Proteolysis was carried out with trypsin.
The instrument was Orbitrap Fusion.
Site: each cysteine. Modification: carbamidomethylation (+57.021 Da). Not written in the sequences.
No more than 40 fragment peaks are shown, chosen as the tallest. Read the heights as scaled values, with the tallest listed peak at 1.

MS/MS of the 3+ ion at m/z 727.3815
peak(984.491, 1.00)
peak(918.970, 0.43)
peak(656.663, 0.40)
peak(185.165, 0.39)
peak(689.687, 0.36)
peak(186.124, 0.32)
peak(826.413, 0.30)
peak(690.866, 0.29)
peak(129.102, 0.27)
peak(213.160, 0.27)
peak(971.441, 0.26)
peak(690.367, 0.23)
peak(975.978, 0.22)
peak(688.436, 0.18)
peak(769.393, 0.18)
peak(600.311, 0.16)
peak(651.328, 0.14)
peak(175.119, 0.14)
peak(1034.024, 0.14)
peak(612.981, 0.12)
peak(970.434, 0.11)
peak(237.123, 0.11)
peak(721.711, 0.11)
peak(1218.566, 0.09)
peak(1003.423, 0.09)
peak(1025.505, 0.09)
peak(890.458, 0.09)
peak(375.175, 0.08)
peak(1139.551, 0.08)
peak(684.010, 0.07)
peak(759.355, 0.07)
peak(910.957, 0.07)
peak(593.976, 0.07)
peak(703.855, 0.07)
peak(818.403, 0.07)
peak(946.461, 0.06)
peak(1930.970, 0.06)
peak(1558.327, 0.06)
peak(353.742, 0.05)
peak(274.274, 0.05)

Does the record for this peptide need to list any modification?
No, nothing to report.

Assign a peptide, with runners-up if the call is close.
IVMGKNHVFRFNHPEQAR, 99%

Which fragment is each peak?
175.119: y1
185.165: a2
186.124: internal-GK
213.160: b2
600.311: y5
612.981: y15+++
651.328: y10++
656.663: y16+++
689.687: y17+++
721.711: parent-NH3+++
769.393: y12++
826.413: y13++
890.458: y14++
918.970: y15++
975.978: y16-NH3++
984.491: y16++
1025.505: y17-NH3++
1034.024: y17++